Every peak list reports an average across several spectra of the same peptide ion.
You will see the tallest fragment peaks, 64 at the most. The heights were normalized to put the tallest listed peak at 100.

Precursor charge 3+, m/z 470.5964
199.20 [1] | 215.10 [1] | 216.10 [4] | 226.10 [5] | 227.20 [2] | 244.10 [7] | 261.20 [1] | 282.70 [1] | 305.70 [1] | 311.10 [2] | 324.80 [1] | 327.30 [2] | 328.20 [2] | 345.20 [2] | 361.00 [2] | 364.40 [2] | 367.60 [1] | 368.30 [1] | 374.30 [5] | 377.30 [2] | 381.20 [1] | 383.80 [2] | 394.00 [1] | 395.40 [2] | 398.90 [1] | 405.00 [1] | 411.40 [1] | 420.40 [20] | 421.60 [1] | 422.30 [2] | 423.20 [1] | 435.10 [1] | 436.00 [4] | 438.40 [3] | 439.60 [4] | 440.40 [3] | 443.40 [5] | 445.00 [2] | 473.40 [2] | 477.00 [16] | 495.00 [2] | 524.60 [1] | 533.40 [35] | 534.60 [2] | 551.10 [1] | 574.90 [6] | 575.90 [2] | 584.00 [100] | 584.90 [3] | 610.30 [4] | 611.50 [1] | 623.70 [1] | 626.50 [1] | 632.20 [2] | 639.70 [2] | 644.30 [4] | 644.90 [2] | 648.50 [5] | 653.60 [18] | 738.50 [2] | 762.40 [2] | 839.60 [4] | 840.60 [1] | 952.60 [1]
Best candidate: NETIITQHVLGGK - 0.99
Molecular formula: C61H104N18O20
Monoisotopic mass: 1408.7674 Da
Explained intensity: 64%
Backbone bonds with an ion: 9 of 12
What each peak is:
mz,ion
216.10,a2
226.10,b2-H2O
244.10,b2
374.30,y4
420.40,y8 2+
473.40,y5
477.00,y9 2+
533.40,y10 2+
584.00,y11 2+
610.30,y6
648.50,y12 2+
738.50,y7
839.60,y8
840.60,y8 isotope

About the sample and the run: Species sampled: Schizosaccharomyces pombe. Fragmentation: CID. Expect fragment mass errors of up to 0.5 m/z.